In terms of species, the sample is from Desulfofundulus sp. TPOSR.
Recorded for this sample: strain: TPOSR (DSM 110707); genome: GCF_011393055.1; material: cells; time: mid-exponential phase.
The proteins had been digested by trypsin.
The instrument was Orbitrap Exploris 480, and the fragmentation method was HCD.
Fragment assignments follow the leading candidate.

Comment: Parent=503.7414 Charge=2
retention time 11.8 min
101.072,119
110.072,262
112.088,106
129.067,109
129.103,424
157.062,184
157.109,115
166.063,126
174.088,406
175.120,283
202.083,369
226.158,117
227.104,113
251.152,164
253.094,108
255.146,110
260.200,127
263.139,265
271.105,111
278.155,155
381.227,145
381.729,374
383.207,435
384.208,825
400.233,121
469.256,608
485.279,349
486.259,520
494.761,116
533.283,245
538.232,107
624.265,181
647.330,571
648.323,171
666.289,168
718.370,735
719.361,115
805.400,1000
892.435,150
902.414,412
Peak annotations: [(263.139, "y2 +PF"), (533.283, "y4 +NR"), (647.330, "y5 +N"), (718.370, "y6 +A"), (805.400, "y7 +S"), (892.435, "y8 +S"), (202.083, "b2 +NS"), (271.105, "b3-H2O"), (174.088, "a2"), (112.088, "imm(R-NH3)")]
Interpretation: NSSANNRPF
How sure: 99%
Modifications: none
Calculated mass: 1005.4628 Da
Precursor error: +5.4 ppm
Share of listed intensity explained: 36%
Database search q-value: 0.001
Measured neutral mass: 1005.468 Da
Specificity: one end was not made by the enzyme
Residues whose order the peaks leave open: N6-R7, P8-F9